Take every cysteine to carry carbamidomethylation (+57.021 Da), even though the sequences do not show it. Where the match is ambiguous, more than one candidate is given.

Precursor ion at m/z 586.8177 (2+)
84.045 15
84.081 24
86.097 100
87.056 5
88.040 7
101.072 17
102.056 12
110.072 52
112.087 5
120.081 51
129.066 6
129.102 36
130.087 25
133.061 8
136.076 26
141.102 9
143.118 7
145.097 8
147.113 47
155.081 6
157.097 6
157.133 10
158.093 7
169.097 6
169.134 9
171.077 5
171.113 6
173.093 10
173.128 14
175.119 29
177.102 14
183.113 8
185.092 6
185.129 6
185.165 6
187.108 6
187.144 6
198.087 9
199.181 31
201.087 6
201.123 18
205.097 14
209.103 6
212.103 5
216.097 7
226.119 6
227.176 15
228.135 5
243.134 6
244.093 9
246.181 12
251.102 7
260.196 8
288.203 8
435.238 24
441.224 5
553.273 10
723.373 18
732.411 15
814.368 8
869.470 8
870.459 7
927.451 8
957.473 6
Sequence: GFVHGVGCIVK
Match confidence: 99%
Modified residues: only the fixed ones
Chemical formula: C53H85N15O13S
Theoretical neutral mass: 1171.6172 Da
Precursor mass error: +3.1 ppm
Bond coverage: 6 of 10
From protein: Putative tricarboxylate transport protein, mitochondrial (K11H3.3, P34519)
Protein positions: 163-173
Observed mass: 1171.621 Da
Order not fixed by the main ion series: G1-F2, G5-C8
Fragment assignments: imm(L/I) (86.10) | imm(H) (110.07) | imm(F) (120.08) | y1 (147.11) | y1-18 (129.10) | y1-17 (130.09) | y8^2 (435.24) | imm(K-17) (84.08) | y7 (732.41) | b2 (205.10) | a2 (177.10) | y2 (246.18) | y8 (869.47) | b8 (814.37) | b9 (927.45) | GV internal (157.10) | b4 (441.22)

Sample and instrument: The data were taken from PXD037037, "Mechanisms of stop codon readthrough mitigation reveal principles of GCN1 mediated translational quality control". The study covers Caenorhabditis elegans and Homo sapiens. Proteins were proteolysed with trypsin. Instrument used: Q Exactive HF. Fragmentation used: HCD.